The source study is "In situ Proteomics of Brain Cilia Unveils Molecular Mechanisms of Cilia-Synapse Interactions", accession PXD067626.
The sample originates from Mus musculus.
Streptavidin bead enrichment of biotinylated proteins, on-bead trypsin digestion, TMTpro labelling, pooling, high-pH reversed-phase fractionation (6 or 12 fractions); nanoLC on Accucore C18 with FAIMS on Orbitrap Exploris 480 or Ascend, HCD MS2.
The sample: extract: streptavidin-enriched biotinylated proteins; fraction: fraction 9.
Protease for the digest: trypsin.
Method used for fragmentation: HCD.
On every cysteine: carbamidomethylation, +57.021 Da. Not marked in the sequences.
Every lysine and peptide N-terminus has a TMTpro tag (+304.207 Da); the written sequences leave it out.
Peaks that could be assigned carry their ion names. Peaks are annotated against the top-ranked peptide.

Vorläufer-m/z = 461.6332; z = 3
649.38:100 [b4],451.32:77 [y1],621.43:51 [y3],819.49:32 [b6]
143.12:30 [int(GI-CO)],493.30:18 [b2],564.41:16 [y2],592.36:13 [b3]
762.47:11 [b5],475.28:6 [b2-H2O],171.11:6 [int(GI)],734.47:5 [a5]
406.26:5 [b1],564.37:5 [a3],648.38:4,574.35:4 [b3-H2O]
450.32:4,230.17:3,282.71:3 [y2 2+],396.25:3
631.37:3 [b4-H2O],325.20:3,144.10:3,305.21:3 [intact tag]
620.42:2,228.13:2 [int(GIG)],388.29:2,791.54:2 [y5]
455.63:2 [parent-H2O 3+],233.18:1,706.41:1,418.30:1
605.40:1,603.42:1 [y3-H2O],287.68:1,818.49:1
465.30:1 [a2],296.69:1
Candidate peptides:
#1 TSVGIGLK (prob. 99%)
Elemental formula: C50[13C]14H113N11[15N]4O17 | Calculated mass: 1381.8790 Da | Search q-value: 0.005 | Protein match: Agrin (Agrn, A2ASQ1) | Precursor neutral mass: 1381.878 Da | Residues whose order the peaks leave open: none